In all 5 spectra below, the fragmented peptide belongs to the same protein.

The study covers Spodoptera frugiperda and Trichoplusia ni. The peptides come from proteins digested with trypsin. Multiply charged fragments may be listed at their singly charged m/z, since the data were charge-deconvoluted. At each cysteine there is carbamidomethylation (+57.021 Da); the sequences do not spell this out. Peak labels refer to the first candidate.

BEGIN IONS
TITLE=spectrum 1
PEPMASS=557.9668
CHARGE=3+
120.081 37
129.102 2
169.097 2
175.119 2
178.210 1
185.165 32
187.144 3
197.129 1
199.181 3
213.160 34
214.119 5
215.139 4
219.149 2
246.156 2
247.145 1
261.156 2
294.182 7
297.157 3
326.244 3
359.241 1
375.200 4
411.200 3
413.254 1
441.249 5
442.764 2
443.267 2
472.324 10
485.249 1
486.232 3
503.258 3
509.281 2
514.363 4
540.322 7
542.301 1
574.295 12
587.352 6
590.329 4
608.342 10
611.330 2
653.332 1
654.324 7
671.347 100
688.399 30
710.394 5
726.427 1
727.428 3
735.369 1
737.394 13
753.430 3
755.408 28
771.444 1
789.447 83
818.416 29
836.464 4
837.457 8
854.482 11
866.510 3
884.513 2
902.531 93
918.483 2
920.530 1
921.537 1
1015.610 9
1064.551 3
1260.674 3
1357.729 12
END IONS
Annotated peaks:
  261.156 y2
  375.200 y3
  503.258 y4
  574.295 y5
  671.347 y6
  818.416 y7
  1064.551 y9
  1260.674 y11
  1357.729 y12
  214.119 b2
  608.342 b6
  755.408 b7
  854.482 b8
  129.102 y1-H2O
  485.249 y4-H2O
  486.232 y4-NH3
  654.324 y6-NH3
  297.157 b3-H2O
  590.329 b6-H2O
  737.394 b7-H2O
  836.464 b8-H2O
  837.457 b8-NH3
  169.097 int. PA
  197.129 int. PV
  219.149 int. VF-CO
  247.145 int. VF
  294.182 int. PPV
  411.200 int. PAQN
  441.249 int. PPVF
  443.267 int. PVFV
  540.322 int. PPVFV
  120.081 imm F
Plausible peptides:
1. VNTPPVFVFPAQNNK (near certain, 99%)

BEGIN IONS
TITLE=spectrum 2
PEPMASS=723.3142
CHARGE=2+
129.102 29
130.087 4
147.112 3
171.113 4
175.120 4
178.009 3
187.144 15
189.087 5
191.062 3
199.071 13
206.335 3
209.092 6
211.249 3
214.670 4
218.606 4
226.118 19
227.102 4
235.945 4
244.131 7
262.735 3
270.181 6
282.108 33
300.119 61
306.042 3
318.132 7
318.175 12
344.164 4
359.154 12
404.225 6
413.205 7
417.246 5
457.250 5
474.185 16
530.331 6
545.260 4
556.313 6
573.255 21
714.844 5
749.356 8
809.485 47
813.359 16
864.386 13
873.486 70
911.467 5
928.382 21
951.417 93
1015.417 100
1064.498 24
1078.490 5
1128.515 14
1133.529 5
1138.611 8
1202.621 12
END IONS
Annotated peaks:
  175.120 y1
  404.225 y3
  813.359 y6
  928.382 y7
  1015.417 y8
  1128.515 y9
  318.132 b3
  749.356 y6-CH4SO
  864.386 y7-CH4SO
  951.417 y8-CH4SO
  199.071 b2-H2O
  300.119 b3-H2O
  413.205 b4-H2O
  189.087 a2
Plausible peptides:
1. DTTISDFM[Oxidation]DQTR (near certain, 99%)

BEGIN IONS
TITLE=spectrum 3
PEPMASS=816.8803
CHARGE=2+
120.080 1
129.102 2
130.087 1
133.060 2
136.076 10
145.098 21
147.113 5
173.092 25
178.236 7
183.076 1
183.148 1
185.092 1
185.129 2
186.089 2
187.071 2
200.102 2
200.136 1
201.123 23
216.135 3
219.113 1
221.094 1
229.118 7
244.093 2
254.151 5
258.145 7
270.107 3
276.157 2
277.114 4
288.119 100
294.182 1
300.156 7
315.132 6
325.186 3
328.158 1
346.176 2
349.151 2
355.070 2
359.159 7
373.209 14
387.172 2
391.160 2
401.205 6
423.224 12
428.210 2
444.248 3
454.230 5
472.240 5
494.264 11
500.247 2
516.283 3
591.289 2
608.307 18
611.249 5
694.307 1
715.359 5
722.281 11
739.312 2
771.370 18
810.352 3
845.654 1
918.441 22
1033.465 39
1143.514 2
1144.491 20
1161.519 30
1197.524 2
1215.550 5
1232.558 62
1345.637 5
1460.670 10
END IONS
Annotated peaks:
  147.113 y1
  276.157 y2
  423.224 y3
  494.264 y4
  608.307 y5
  771.370 y6
  918.441 y7
  1033.465 y8
  1161.519 y9
  1232.558 y10
  1345.637 y11
  1460.670 y12
  173.092 b2
  288.119 b3
  401.205 b4
  472.240 b5
  129.102 y1-H2O
  130.087 y1-NH3
  258.145 y2-H2O
  1143.514 y9-H2O
  1144.491 y9-NH3
  1215.550 y10-NH3
  270.107 b3-H2O
  454.230 b5-H2O
  145.098 a2
  373.209 a4
  444.248 a5
  185.129 int. IA
  186.089 int. NA
  187.071 int. AD
  200.102 int. AQ
  201.123 int. DI-CO
  219.113 int. AF
  229.118 int. DI
  244.093 int. QD
  300.156 int. ADI
  315.132 int. AQD
  349.151 int. YNA
  391.160 int. QDF
  120.080 imm F
  136.076 imm Y
Plausible peptides:
1. TADIAQDFYNAFEK (near certain, 99%)

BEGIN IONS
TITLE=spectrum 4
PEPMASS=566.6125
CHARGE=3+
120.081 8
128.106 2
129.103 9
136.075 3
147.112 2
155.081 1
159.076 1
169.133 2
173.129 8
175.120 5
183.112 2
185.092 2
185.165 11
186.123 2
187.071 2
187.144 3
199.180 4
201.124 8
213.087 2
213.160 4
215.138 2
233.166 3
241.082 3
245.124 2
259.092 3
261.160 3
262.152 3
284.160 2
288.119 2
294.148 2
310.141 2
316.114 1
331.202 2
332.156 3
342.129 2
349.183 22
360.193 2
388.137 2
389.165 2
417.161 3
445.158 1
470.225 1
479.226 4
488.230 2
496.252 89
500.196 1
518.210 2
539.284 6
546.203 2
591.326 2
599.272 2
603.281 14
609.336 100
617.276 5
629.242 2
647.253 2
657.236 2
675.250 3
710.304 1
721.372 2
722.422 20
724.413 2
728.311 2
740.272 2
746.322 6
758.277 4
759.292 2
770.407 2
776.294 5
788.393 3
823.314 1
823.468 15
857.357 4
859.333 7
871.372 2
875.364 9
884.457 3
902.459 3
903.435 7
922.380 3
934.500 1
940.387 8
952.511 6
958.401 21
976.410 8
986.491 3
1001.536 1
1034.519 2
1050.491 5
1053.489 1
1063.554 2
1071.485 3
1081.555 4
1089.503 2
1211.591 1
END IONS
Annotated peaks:
  175.120 y1
  262.152 y2
  349.183 y3
  496.252 y4
  609.336 y5
  722.422 y6
  823.468 y7
  952.511 y8
  1081.555 y9
  201.124 b2
  617.276 b6
  746.322 b7
  875.364 b8
  976.410 b9
  1089.503 b10
  245.124 y2-NH3
  332.156 y3-NH3
  479.226 y4-NH3
  591.326 y5-H2O
  934.500 y8-H2O
  183.112 b2-H2O
  284.160 b3-H2O
  470.225 b5-H2O
  599.272 b6-H2O
  728.311 b7-H2O
  857.357 b8-H2O
  958.401 b9-H2O
  1071.485 b10-H2O
  173.129 a2
  159.076 int. TG
  187.071 int. GE
  187.144 int. TI-CO
  215.138 int. TI
  233.166 int. IF-CO
  241.082 int. EE-H2O
  259.092 int. EE
  261.160 int. IF
  288.119 int. TGE
  316.114 int. GEE
  388.137 int. EEE
  389.165 int. TTGE
  417.161 int. TGEE
  445.158 int. GEEE
  120.081 imm F
Plausible peptides:
1. VTTGEEEETIIFSSR (near certain, 99%)

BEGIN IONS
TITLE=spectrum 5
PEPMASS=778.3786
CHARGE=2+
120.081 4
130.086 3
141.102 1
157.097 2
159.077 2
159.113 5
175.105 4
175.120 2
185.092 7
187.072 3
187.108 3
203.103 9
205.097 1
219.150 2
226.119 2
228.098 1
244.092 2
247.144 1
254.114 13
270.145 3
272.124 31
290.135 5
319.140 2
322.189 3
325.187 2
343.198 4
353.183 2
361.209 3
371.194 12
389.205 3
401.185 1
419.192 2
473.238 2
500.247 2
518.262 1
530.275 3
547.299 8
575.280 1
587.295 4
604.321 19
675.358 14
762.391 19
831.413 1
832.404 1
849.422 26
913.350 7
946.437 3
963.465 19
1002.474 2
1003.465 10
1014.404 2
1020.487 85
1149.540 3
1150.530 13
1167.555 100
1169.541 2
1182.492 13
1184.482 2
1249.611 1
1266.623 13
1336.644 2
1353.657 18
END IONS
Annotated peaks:
  175.120 y1
  322.189 y2
  547.299 y4
  604.321 y5
  675.358 y6
  762.391 y7
  849.422 y8
  963.465 y9
  1020.487 y10
  1167.555 y11
  1266.623 y12
  1353.657 y13
  203.103 b2
  290.135 b3
  389.205 b4
  530.275 y4-NH3
  587.295 y5-NH3
  831.413 y8-H2O
  832.404 y8-NH3
  946.437 y9-NH3
  1002.474 y10-H2O
  1003.465 y10-NH3
  1149.540 y11-H2O
  1150.530 y11-NH3
  185.092 b2-H2O
  272.124 b3-H2O
  371.194 b4-H2O
  518.262 b5-H2O
  575.280 b6-H2O
  175.105 a2
  361.209 a4
  159.077 int. SA
  159.113 int. SV-CO
  187.108 int. SV
  205.097 int. FG
  219.150 int. VF-CO
  226.119 int. PQ
  247.144 int. VF
  319.140 int. FGN
  120.081 imm F
Plausible peptides:
1. TTSVFGNSSAGPQFR (near certain, 99%)

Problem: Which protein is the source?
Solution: E3 SUMO-protein ligase RanBP2-like (LOC113492734, A0A7E5VD10, Trichoplusia ni).